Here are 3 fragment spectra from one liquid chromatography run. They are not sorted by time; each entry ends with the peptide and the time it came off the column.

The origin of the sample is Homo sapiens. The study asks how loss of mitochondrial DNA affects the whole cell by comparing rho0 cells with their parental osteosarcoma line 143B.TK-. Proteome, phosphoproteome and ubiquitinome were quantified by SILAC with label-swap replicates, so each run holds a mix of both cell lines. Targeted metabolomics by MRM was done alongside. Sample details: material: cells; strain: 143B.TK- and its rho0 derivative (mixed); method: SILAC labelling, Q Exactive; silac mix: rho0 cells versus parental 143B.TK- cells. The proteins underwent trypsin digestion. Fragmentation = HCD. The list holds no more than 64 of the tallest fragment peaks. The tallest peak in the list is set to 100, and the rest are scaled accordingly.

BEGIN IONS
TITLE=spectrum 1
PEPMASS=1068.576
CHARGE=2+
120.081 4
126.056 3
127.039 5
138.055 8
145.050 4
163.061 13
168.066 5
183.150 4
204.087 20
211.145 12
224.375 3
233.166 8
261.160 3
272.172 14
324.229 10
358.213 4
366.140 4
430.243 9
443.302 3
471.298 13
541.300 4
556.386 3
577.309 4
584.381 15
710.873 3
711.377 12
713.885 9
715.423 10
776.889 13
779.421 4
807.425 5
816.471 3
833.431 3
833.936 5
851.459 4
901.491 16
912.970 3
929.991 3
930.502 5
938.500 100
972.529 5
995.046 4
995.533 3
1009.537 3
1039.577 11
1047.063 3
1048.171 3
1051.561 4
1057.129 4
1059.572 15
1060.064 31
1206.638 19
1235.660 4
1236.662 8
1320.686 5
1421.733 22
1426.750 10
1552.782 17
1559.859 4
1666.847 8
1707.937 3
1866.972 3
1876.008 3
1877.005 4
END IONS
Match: FLPLLMTNHPAPNLFGTPR [very high]
Annotated peaks:
ion	m/z
y2	272.17
y4	430.24
y5	577.31
y8	901.49
y9	972.53
y11	1206.64
y12	1320.69
y13	1421.73
y13(2+)	711.38
y14	1552.78
y14(2+)	776.89
y15(2+)	833.43
y17	1876.01
y17(2+)	938.50
y18(2+)	995.05
b2	261.16
b3	358.21
b4	471.30
b5	584.38
b6	715.42
b7	816.47
b11	1235.66
b14	1559.86
y10-H2O	1051.56
y17-NH3(2+)	929.99
a2	233.17
a4	443.30
a5	556.39
parent-H2O(2+)	1059.57
parent-NH3(2+)	1060.06
int LP-CO	183.15
int LP	211.15
int LPL	324.23
F immonium	120.08
y15(2+) 13C	833.94
y17 13C	1877.01
Eluted at 184.9 min

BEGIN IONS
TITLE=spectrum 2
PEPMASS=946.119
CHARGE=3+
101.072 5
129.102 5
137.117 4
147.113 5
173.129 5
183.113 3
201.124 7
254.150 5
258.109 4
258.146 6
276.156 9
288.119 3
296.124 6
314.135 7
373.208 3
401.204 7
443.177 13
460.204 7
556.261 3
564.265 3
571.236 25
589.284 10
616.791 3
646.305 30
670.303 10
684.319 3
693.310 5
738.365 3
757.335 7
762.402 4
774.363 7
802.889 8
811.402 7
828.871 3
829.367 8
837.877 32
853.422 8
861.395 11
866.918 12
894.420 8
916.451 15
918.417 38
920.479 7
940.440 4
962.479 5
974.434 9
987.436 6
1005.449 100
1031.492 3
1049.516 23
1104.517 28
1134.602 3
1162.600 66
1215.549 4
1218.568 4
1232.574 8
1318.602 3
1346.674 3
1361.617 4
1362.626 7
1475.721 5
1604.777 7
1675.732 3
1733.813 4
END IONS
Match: LSAEYEKVELPSEEQVSGSQGPSEEK [very high]
Annotated peaks:
ion	m/z
y1	147.11
y2	276.16
y5	589.28
y6	646.31
y7	774.36
y8	861.40
y9	918.42
y10	1005.45
y11	1104.52
y12	1232.57
y12(2+)	616.79
y13	1361.62
y16(2+)	837.88
y17(2+)	894.42
y22(2+)	1218.57
b2	201.12
b4	401.20
b5	564.27
b6	693.31
b8	920.48
b9	1049.52
b10	1162.60
b12	1346.67
b13	1475.72
b13(2+)	738.37
b14	1604.78
b14(2+)	802.89
b15(2+)	866.92
b16(2+)	916.45
y1-H2O	129.10
y2-H2O	258.15
y7-NH3	757.34
y10-H2O	987.44
y12-NH3	1215.55
y16-H2O(2+)	828.87
y16-NH3(2+)	829.37
b2-H2O	183.11
b3-H2O	254.15
a2	173.13
a4	373.21
a10	1134.60
parent-NH3(3+)	940.44
int EQ	258.11
int SAE	288.12
int PSE-H2O	296.12
int PSE	314.14
int PSEE	443.18
int PSEEQ	571.24
int PSEEQV	670.30
Q immonium	101.07
Eluted at 122.5 min

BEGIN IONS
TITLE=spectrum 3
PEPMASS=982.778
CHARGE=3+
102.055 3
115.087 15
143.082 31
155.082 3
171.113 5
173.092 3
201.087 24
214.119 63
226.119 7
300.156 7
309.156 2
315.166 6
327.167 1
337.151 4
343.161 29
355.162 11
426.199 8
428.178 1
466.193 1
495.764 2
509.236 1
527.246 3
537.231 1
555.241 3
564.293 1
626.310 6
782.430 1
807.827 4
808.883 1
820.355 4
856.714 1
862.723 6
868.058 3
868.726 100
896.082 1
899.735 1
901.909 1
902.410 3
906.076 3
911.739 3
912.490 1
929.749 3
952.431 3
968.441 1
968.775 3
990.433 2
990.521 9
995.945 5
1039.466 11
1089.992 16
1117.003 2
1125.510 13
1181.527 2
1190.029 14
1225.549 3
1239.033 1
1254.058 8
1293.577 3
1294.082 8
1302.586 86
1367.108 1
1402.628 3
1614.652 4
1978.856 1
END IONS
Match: [+43.0058]-VAEPGAEATSSTGEESGSEHPPAVPMHNK [very high]
Annotated peaks:
ion	m/z
y5	626.31
y9	990.52
y9(2+)	495.76
y10(2+)	564.29
y15(2+)	808.88
y17(2+)	901.91
y18(2+)	952.43
y19(2+)	995.95
y20(2+)	1039.47
y21(2+)	1089.99
y22(2+)	1125.51
y23(2+)	1190.03
y24(2+)	1225.55
y25(2+)	1254.06
y26(2+)	1302.59
y26(3+)	868.73
y27(2+)	1367.11
y27(3+)	911.74
y28(2+)	1402.63
b1	143.08
b2	214.12
b3	343.16
y22-NH3(2+)	1117.00
y23-NH3(2+)	1181.53
y26-H2O(2+)	1293.58
y26-NH3(2+)	1294.08
a1	115.09
a3	315.17
int PG	155.08
int AV	171.11
int AT	173.09
int AE	201.09
int PGA	226.12
int AEPG	355.16
int PGAEA	426.20
int PGAEAT	527.25
E immonium	102.06
Eluted at 90.6 min